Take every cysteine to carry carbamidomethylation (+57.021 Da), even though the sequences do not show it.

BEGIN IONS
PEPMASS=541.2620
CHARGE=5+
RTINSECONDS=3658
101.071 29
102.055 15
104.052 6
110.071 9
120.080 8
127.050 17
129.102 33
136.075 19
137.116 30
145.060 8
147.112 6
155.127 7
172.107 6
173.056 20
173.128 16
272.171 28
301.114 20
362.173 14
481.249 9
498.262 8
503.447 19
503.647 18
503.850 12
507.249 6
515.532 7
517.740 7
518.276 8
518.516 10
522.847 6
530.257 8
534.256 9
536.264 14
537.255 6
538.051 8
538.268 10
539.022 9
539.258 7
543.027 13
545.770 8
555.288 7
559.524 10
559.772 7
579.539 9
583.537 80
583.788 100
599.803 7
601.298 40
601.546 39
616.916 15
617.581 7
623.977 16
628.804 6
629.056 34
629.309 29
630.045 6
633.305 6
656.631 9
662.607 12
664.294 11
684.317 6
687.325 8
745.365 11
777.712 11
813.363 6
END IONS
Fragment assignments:
272.171 → y2 +PR
498.262 → y4 +PE
555.288 → y5 +G
813.363 → y7 +EE
599.803 → y10^2 +KEK
745.365 → y20^3
777.712 → y21^3 +P
173.056 → b2 +GD
301.114 → b3 +Q
538.268 → y5-NH3
145.060 → a2
101.071 → Imm-Q
102.055 → Imm-E
110.071 → Imm-H
Peptide candidates:
#1 GDQAPGHDREAEAAVKEKEEGPEPR, probability 90%
Theoretical neutral mass: 2701.2692 Da; Precursor mass error: +1.6 ppm; Share of listed intensity explained: 19%; Species: Homo sapiens; Measured neutral mass: 2701.274 Da; Order not shown by the fragments: G1-D2, G6-V15, K16-K18, P22-E23, P24-R25

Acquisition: The biological source of the sample is Homo sapiens. Sample conditions: material: prostate tissue (FFPE radical prostatectomy); extract: whole cell protein extract, SAX fractionated; method: Super-SILAC spike-in reference, Q Exactive. Protease: trypsin. Fragmentation: HCD.